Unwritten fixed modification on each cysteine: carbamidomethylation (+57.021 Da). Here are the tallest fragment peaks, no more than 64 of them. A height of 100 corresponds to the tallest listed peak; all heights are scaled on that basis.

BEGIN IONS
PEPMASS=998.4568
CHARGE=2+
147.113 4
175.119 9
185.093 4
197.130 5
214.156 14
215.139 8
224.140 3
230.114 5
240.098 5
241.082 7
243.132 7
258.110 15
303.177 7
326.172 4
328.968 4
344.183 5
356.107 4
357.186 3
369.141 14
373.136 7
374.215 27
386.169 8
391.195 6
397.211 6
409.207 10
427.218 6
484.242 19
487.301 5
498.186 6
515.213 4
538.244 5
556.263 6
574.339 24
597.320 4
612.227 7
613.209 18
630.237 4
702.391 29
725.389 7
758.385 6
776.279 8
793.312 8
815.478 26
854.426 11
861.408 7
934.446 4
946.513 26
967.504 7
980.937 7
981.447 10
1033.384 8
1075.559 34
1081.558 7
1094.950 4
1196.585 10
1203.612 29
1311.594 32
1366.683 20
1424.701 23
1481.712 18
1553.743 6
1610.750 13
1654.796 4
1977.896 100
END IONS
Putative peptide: QEQEDYQEMLQSLAQR
Reliability: very high
Modifications: none | Formula: C82H130N24O32S | Calculated monoisotopic mass: 1994.9004 Da | Mass error: -0.7 ppm | Protein: Regulator of nonsense transcripts 2 (UPF2, Q9HAU5) | Observed mass: 1994.899 Da | Order not fixed by the main ion series: Q1-E2
Assignments:
m/z 175.119: y1+
m/z 230.114: a2+
m/z 240.098: b2-H2O+
m/z 241.082: b2-NH3+
m/z 258.110: b2+
m/z 303.177: y2+
m/z 357.186: y3-NH3+
m/z 369.141: b3-NH3+
m/z 373.136: internal-QED
m/z 374.215: y3+
m/z 386.169: b3+
m/z 487.301: y4+
m/z 498.186: b4-NH3+
m/z 515.213: b4+
m/z 574.339: y5+
m/z 612.227: b5-H2O+
m/z 613.209: b5-NH3+
m/z 630.237: b5+
m/z 702.391: y6+
m/z 776.279: b6-NH3+
m/z 793.312: b6+
m/z 815.478: y7+
m/z 861.408: y14-NH3++
m/z 946.513: y8+
m/z 1033.384: b8-NH3+
m/z 1075.559: y9+
m/z 1203.612: y10+
m/z 1366.683: y11+
m/z 1481.712: y12+
m/z 1610.750: y13+

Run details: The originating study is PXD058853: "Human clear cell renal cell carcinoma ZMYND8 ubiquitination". Species sampled: Homo sapiens. Proteolysis: trypsin. Acquired on LTQ Orbitrap Elite. The software merged each recognised isotope cluster into one peak at charge 1.